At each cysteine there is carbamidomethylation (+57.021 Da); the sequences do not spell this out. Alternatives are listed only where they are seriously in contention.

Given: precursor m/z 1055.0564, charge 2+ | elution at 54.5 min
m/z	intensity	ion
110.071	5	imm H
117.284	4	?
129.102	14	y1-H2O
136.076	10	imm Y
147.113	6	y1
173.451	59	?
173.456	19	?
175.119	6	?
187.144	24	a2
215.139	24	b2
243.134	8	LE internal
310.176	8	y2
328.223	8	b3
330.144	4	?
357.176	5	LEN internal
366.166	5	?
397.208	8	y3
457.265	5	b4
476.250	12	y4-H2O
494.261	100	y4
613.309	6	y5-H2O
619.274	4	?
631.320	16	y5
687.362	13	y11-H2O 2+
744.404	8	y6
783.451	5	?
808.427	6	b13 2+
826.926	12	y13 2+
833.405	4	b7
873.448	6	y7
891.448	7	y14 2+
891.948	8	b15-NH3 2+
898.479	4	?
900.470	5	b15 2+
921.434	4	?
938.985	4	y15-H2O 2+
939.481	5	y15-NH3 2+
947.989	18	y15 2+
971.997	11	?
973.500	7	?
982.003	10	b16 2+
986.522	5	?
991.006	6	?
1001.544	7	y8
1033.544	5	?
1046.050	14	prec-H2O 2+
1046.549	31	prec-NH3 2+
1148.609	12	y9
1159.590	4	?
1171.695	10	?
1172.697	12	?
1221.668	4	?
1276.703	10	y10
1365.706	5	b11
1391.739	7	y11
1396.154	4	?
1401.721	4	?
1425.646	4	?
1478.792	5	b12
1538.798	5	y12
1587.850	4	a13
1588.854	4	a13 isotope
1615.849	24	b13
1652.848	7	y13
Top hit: TILENFDKFKELHPSYK
Match confidence: secure
Alternative assignments: n/a
Modifications: none
Formula: C99H149N23O28
Monoisotopic mass: 2108.0942 Da
Precursor error: +1.9 ppm
Explained intensity: 73%
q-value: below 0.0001
Species: Sulfurospirillum multivorans
Residues the ladder does not order: T1-I2

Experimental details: Organisms in this study: Sulfurospirillum multivorans and Sulfurospirillum cavolei NBRC 109482. Sample conditions: material: cells; extract: crude extract, short SDS gel cleanup. Cleavage enzyme: trypsin. How were the spectra acquired? On Orbitrap Fusion, using HCD.